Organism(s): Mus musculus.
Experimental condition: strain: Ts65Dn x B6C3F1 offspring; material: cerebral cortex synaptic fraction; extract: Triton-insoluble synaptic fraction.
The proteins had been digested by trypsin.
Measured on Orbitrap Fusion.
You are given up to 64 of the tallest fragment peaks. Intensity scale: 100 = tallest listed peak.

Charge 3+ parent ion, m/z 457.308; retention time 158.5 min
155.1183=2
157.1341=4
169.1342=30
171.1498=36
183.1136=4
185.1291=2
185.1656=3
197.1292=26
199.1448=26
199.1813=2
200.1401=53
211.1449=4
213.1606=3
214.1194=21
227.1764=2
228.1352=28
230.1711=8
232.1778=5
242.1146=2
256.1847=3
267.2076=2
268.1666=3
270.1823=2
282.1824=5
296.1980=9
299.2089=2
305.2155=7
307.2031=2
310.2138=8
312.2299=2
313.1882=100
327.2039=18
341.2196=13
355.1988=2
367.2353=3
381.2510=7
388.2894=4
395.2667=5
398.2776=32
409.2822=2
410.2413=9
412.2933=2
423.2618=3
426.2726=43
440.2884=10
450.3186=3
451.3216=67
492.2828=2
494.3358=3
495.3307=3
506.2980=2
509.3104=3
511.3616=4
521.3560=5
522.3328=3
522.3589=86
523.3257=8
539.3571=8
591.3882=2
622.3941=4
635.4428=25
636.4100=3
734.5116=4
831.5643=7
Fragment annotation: 157.1341 internal-IA-CO, 169.1342 internal-PV-CO, 171.1498 a2, 185.1291 internal-IA, 185.1656 internal-VI-CO, 197.1292 internal-PV, 199.1448 b2, 199.1813 internal-II-CO, 200.1401 internal-NI-CO, 211.1449 internal-IP, 213.1606 internal-VI, 214.1194 internal-VN, 227.1764 internal-II, 228.1352 internal-NI, 305.2155 whole tag, 310.2138 internal-IPV, 313.1882 b3, 327.2039 internal-VNI, 341.2196 internal-NII, 381.2510 internal-PVIA, 398.2776 a4, 426.2726 b4, 440.2884 internal-VNII, 451.3216 y1, 511.3616 a5, 522.3328 b5-NH3, 522.3589 y2, 539.3571 b5, 635.4428 y3, 636.4100 b6, 734.5116 y4, 831.5643 y5
Top hit: VVNIIPVIAK(+304.21) (confident)
Modifications: a TMTpro tag on K10
Formula: C59[13C]7H117N13[15N]2O15
Monoisotopic mass: 1368.9029 Da
Backbone bonds with an ion: 8 of 9
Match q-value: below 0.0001
Species: Mus musculus
Neutral mass: 1368.902 Da